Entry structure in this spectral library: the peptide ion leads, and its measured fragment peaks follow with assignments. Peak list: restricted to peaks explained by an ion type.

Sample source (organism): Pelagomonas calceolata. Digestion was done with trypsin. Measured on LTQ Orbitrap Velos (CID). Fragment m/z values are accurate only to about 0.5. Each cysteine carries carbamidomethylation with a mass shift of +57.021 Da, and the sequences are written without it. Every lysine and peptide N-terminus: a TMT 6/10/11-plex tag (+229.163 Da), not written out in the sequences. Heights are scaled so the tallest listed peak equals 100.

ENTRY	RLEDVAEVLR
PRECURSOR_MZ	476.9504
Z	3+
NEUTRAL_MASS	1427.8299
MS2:
175.0=11[y1] 193.7=5[b1^2] 314.7=20[b3^2] 370.2=6[y3-NH3] 372.4=100[b4^2] 387.3=17[y3] 388.2=5[y3+i] 421.7=8[b5^2] 482.4=7[b2-NH3] 516.3=14[y4]
522.1=70[b7^2 or y9^2] 571.6=43[b8^2] 587.4=24[y5] 611.4=7[b3-NH3] 628.0=10[b9^2] 686.4=35[y6] 687.5=11[y6+i] 726.5=13[b4-NH3] 727.6=5[b4-NH3+i]
Confidence: 99%

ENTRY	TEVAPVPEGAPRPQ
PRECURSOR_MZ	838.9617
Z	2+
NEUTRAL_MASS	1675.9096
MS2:
331.2=9[b1] 432.3=9[a2] 442.4=4[b2-H2O] 460.3=71[b2] 461.3=15[b2+i] 480.3=7[y4-NH3] 497.4=10[y4] 531.4=18[a3] 559.4=74[b3] 560.4=19[b3+i]
602.4=8[a4] 608.4=6[y6-NH3] 612.4=5[b4-H2O] 625.4=57[y6] 626.4=14[y6+i] 630.4=93[b4] 631.4=24[b4+i] 727.5=16[b5] 728.5=6[b5+i] 766.1=9[b13^2]
798.6=21[a6] 808.5=4[b6-H2O] 851.5=32[y8] 852.5=15[y8+i] 950.7=5[y9] 1030.6=4[y10-NH3] 1047.7=100[y10] 1048.7=58[y10+i] 1052.7=23[b8] 1053.6=10[b8+i]
1101.8=5[y11-NH3] 1109.7=4[b9] 1118.7=50[y11] 1119.7=28[y11+i] 1180.7=15[b10] 1181.8=7[b10+i] 1217.8=19[y12] 1218.8=15[y12+i] 1346.9=9[y13] 1347.8=5[y13+i]
Confidence: 99%